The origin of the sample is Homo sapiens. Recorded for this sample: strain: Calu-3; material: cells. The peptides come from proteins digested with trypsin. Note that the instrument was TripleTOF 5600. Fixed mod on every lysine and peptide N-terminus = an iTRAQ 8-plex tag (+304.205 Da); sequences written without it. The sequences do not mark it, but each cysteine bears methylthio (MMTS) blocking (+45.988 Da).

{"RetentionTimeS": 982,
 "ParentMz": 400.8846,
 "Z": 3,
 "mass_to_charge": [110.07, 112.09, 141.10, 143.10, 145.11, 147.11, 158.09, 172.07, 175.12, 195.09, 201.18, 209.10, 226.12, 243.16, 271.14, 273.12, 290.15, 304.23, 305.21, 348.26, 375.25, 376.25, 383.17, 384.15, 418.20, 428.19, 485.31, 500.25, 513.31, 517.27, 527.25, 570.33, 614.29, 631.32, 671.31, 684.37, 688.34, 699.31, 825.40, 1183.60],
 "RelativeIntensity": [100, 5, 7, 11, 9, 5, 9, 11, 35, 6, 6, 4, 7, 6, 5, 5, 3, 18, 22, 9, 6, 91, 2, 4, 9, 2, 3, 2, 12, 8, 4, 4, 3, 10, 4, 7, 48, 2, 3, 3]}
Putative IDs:
#1 AHGNVQDR 99%
Modifications: only the fixed ones; Chemical formula: C42[13C]7H81N18[15N]O16; Calculated monoisotopic mass: 1199.6314 Da; Precursor error: +0.5 ppm; Cleavages seen: 7 of 7; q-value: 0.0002; Organism: Homo sapiens; Measured neutral mass: 1199.632 Da; Order not shown by the fragments: none
Fragment assignments: 110.07 is imm. H; 112.09 is imm. R-NH3; 158.09 is y1-NH3; 172.07 is GN internal; 175.12 is y1; 195.09 is HG internal; 271.14 is GNV internal; 273.12 is y2-NH3; 290.15 is y2; 348.26 is a1; 376.25 is b1; 418.20 is y3; 485.31 is a2; 500.25 is y4-NH3; 513.31 is b2; 517.27 is y4; 570.33 is b3; 614.29 is y5-NH3; 631.32 is y5; 671.31 is y6-NH3; 684.37 is b4; 688.34 is y6; 825.40 is y7